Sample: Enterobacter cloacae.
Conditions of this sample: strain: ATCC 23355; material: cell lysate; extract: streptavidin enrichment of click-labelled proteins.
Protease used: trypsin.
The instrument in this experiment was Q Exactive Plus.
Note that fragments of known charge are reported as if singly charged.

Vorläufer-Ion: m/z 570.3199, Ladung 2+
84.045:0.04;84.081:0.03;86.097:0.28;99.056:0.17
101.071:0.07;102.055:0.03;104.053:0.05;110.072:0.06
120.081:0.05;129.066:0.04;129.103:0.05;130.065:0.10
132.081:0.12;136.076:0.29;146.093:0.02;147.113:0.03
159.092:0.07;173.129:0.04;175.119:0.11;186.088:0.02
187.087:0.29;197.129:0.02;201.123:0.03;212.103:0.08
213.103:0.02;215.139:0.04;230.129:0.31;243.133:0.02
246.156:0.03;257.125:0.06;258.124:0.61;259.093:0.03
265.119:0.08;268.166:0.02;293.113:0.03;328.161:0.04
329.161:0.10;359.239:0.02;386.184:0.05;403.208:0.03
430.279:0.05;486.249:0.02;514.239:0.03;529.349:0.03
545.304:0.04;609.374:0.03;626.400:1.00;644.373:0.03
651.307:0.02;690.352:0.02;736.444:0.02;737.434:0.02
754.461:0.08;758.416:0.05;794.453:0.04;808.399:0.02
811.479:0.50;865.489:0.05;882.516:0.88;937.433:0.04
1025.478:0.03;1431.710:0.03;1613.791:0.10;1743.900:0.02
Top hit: AWAGQPVALAR
ID confidence: 99%
Modifications: none; Precursor error: +0.5 ppm; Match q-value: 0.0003; Precursor neutral mass: 1138.625 Da
Peak annotations:
84.045:0.04 = immonium Q-NH3;84.081:0.03 = ?;86.097:0.28 = immonium L/I;99.056:0.17 = ?
101.071:0.07 = immonium Q;102.055:0.03 = ?;104.053:0.05 = ?;110.072:0.06 = ?
120.081:0.05 = ?;129.066:0.04 = int AG;129.103:0.05 = ?;130.065:0.10 = ?
132.081:0.12 = ?;136.076:0.29 = ?;146.093:0.02 = ?;147.113:0.03 = ?
159.092:0.07 = immonium W;173.129:0.04 = ?;175.119:0.11 = y1;186.088:0.02 = int GQ
187.087:0.29 = ?;197.129:0.02 = int PV;201.123:0.03 = ?;212.103:0.08 = ?
213.103:0.02 = ?;215.139:0.04 = ?;230.129:0.31 = a2;243.133:0.02 = ?
246.156:0.03 = y2;257.125:0.06 = int AGQ;258.124:0.61 = b2;259.093:0.03 = ?
265.119:0.08 = ?;268.166:0.02 = int PVA;293.113:0.03 = ?;328.161:0.04 = ?
329.161:0.10 = b3;359.239:0.02 = y3;386.184:0.05 = b4;403.208:0.03 = ?
430.279:0.05 = y4;486.249:0.02 = a5;514.239:0.03 = b5;529.349:0.03 = y5
545.304:0.04 = ?;609.374:0.03 = y6-NH3;626.400:1.00 = y6;644.373:0.03 = ?
651.307:0.02 = ?;690.352:0.02 = ?;736.444:0.02 = ?;737.434:0.02 = y7-NH3
754.461:0.08 = y7;758.416:0.05 = ?;794.453:0.04 = y8-NH3;808.399:0.02 = ?
811.479:0.50 = y8;865.489:0.05 = y9-NH3;882.516:0.88 = y9;937.433:0.04 = ?
1025.478:0.03 = ?;1431.710:0.03 = ?;1613.791:0.10 = ?;1743.900:0.02 = ?